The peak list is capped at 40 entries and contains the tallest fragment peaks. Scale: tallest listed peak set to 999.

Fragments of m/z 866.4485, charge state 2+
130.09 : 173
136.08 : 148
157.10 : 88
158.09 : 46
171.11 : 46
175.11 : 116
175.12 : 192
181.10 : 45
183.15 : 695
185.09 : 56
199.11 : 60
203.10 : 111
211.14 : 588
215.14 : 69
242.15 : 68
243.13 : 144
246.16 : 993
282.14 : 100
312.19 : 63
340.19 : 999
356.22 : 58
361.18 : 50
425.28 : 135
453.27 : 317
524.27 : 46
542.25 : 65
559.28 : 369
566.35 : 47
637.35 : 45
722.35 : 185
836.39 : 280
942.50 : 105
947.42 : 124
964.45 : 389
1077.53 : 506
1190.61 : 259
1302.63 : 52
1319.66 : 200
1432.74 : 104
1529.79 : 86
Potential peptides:
#1 TTPLEIIQNYPTDAR | almost certain
Formula: C76H122N20O26
Calculated mass: 1730.8839 Da
Precursor mass error: -0.8 ppm
Bonds covered: 12 of 14
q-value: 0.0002
Order not shown by the fragments: P11-T12
Fragment assignments:
130.09 : 173 (?)
136.08 : 148 (imm Y)
157.10 : 88 (?)
158.09 : 46 (y1-NH3)
171.11 : 46 (internal TP-CO)
175.11 : 116 (a2)
175.12 : 192 (y1)
181.10 : 45 (internal TP-H2O)
183.15 : 695 (internal PL-CO)
185.09 : 56 (b2-H2O)
199.11 : 60 (internal TP)
203.10 : 111 (b2)
211.14 : 588 (internal PL)
215.14 : 69 (internal LE-CO)
242.15 : 68 (internal IQ)
243.13 : 144 (internal LE)
246.16 : 993 (y2)
282.14 : 100 (b3-H2O)
312.19 : 63 (internal TPL)
340.19 : 999 (internal PLE)
356.22 : 58 (internal LEI)
361.18 : 50 (y3)
425.28 : 135 (?)
453.27 : 317 (internal PLEI)
524.27 : 46 (b5-H2O)
542.25 : 65 (y5-NH3)
559.28 : 369 (y5)
566.35 : 47 (internal PLEII)
637.35 : 45 (b6-H2O)
722.35 : 185 (y6)
836.39 : 280 (y7)
942.50 : 105 (?)
947.42 : 124 (y8-NH3)
964.45 : 389 (y8)
1077.53 : 506 (y9)
1190.61 : 259 (y10)
1302.63 : 52 (y11-NH3)
1319.66 : 200 (y11)
1432.74 : 104 (y12)
1529.79 : 86 (y13)

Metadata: This one is from Synechococcus elongatus PCC 7942 = FACHB-805. Recorded for this sample: strain: PCC 7942; material: isolated thylakoid membranes; genotype: wild type; medium: BG11; treatment: growth light (40 µmol photons m-2 s-1); time: 14 days. The digestion used trypsin. The data come from Q Exactive.